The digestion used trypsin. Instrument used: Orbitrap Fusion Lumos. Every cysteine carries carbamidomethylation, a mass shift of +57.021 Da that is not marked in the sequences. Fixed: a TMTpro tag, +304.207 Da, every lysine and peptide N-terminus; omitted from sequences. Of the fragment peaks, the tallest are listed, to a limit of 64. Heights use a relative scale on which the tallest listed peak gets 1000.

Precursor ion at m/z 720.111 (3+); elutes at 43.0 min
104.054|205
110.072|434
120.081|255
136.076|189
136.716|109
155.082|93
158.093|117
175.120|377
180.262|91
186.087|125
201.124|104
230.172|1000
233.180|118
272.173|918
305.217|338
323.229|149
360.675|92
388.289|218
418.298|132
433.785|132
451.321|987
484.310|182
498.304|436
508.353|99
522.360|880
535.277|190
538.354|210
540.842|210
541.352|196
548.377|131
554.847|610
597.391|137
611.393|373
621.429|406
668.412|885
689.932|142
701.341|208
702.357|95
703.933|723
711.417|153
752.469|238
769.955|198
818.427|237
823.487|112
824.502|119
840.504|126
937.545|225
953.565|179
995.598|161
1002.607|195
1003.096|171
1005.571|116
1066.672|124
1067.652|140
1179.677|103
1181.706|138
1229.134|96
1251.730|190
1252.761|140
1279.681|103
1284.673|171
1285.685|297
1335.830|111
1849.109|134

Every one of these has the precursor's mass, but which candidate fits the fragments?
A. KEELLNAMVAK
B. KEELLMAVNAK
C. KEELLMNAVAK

A. Tally of matched b and y ions: 14 for A, 9 for B and 10 for C.

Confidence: 0.99
Peak assignments: 451.32 (y1); 668.41 (b6^2); 522.36 (y2); 703.93 (b7^2); 554.85 (b4^2); 498.30 (b3^2); 621.43 (y3); 611.39 (b5^2); 305.22 (intact tag); 752.47 (y4); 937.55 (y6); 104.05 (imm(M)); 995.60 (b3); 711.42 (y10^2); 433.79 (b2^2); 186.09 (internal NA); 158.09 (internal NA-28); 1335.83 (b6)